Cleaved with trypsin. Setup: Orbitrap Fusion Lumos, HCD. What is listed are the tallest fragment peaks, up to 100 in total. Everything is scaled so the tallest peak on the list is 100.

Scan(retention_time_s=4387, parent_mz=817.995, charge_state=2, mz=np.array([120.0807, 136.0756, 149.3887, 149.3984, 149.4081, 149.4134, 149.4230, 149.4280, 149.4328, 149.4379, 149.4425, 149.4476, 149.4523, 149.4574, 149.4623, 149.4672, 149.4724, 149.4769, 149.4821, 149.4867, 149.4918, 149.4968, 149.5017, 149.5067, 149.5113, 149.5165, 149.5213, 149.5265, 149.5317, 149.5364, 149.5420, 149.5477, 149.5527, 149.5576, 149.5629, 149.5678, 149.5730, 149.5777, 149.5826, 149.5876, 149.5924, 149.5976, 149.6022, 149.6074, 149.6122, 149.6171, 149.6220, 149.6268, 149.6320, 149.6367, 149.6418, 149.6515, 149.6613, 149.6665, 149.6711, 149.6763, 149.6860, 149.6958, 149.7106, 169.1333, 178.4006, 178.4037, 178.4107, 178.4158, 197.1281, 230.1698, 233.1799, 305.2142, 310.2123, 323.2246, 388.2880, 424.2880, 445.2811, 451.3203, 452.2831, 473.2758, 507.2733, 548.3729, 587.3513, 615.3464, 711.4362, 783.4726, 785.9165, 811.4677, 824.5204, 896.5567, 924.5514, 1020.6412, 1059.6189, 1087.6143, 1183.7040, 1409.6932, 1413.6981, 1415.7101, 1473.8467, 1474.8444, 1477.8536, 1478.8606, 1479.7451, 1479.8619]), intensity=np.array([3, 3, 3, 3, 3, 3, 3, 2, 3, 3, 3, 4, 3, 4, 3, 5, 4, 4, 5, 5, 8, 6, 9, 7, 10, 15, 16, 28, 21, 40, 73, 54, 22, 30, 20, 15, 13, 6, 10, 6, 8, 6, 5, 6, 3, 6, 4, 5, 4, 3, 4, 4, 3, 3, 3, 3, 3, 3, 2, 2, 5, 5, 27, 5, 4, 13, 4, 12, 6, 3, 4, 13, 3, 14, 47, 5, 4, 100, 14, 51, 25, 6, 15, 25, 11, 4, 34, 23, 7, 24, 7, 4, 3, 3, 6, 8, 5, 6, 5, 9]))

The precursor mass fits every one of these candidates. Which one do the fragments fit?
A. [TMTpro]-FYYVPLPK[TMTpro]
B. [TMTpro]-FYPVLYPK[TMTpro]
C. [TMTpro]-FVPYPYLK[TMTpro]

B fits best. b and y ions matched in the spectrum: 7 for A, 11 for B and 5 for C.

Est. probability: 99%
Ion assignments:
451.32,y1
548.37,y2
711.44,y3
824.52,y4
1020.64,y6
1183.70,y7
452.28,b1
615.35,b2
811.47,b4
924.55,b5
1087.61,b6
424.29,a1
587.35,a2
783.47,a4
896.56,a5
1059.62,a6
310.21,PVL internal
473.28,YPVL internal
120.08,imm F
136.08,imm Y
305.21,tag ion